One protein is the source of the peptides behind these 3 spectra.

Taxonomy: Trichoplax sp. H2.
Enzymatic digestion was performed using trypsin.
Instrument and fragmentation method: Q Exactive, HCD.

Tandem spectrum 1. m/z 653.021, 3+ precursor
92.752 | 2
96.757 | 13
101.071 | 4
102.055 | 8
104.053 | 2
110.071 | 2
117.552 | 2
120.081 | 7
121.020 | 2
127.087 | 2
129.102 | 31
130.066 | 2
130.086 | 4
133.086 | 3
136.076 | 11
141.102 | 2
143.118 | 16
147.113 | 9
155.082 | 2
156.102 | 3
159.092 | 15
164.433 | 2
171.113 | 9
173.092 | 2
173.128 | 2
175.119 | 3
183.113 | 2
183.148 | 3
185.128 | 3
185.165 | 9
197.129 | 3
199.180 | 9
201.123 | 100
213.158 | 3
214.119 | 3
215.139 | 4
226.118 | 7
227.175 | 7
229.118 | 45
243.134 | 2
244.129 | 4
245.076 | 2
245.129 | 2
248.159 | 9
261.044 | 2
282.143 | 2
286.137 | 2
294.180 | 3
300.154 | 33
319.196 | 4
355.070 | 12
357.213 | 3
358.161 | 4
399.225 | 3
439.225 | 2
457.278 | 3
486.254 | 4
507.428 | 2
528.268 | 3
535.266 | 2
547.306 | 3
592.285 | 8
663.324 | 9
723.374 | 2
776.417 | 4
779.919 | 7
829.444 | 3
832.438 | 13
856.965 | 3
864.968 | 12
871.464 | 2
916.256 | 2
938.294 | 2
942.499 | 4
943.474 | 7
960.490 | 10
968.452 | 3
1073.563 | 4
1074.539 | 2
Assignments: 147.113 (y1), 248.159 (y2), 319.196 (y3), 547.306 (y5), 832.438 (y8), 960.490 (y9), 723.374 (y13^2), 779.919 (y14^2), 829.444 (y15^2), 864.968 (y16^2), 229.118 (b2), 300.154 (b3), 399.225 (b4), 129.102 (y1-H2O), 130.086 (y1-NH3), 943.474 (y9-NH3), 282.143 (b3-H2O), 201.123 (a2), 143.118 (AV-CO internal), 155.082 (AT-H2O internal), 171.113 (AV internal), 173.092 (AT internal), 185.128 (IA internal), 185.165 (VL-CO internal), 213.158 (VL internal), 215.139 (LE-CO internal), 243.134 (LE internal), 244.129 (DK internal), 245.076 (ED internal), 286.137 (GLD internal), 357.213 (DKI internal), 358.161 (LED internal), 486.254 (LEDK internal), 101.071 (immonium Q), 102.055 (immonium E)
Best hit: DIAVLEDKIQGLDVEATK
Match probability: 99%
Other candidates: none

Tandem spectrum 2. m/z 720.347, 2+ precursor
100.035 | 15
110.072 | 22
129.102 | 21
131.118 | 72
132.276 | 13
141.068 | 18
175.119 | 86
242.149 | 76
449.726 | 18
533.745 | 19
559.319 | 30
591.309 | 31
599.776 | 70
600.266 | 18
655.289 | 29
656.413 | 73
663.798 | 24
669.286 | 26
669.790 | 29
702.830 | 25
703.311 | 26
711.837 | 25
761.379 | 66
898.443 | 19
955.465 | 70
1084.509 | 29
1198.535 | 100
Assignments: 175.119 (y1), 559.319 (y5), 761.379 (y7), 898.443 (y8), 449.726 (y8^2), 955.465 (y9), 1084.509 (y10), 1198.535 (y11), 599.776 (y11^2), 663.798 (y12^2), 242.149 (b2), 533.745 (y10-H2O^2), 655.289 (y12-NH3^2), 711.837 (precursor-NH3^2), 110.072 (immonium H)
Best hit: LQNEGHSDAEAIR
Match probability: 99%
Other candidates: none

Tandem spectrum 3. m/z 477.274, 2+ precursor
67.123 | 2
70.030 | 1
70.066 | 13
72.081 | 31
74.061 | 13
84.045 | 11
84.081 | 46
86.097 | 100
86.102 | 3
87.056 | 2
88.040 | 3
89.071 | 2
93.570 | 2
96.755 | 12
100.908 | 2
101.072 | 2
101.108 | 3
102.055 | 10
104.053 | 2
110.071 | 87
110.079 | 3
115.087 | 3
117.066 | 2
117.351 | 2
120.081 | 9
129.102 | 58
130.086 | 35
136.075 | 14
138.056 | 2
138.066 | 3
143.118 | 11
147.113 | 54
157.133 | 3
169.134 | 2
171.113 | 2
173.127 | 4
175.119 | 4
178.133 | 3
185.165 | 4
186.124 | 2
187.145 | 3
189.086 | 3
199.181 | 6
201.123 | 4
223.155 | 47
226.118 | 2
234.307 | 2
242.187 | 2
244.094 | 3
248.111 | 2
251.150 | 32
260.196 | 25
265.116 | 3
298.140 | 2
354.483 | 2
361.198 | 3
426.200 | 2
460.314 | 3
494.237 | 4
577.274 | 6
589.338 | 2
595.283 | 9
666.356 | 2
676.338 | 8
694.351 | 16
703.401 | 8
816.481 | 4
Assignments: 147.113 (y1), 260.196 (y2), 460.314 (y4), 703.401 (y6), 816.481 (y7), 251.150 (b2), 494.237 (b4), 595.283 (b5), 694.351 (b6), 129.102 (y1-H2O), 130.086 (y1-NH3), 242.187 (y2-H2O), 361.198 (b3-H2O), 577.274 (b5-H2O), 676.338 (b6-H2O), 223.155 (a2), 666.356 (a6), 173.127 (TV-CO internal), 201.123 (TV internal), 244.094 (QD internal), 72.081 (immonium V), 74.061 (immonium T), 84.045 (immonium Q-NH3), 84.081 (immonium K-NH3), 86.097 (immonium L/I), 88.040 (immonium D), 101.072 (immonium Q), 101.108 (immonium K), 110.071 (immonium H)
Best hit: HIQDTVLK
Match probability: 99%
Other candidates: none

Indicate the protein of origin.
SH3 domain-containing protein (TRIADDRAFT_59818, B3S6I6, Trichoplax adhaerens).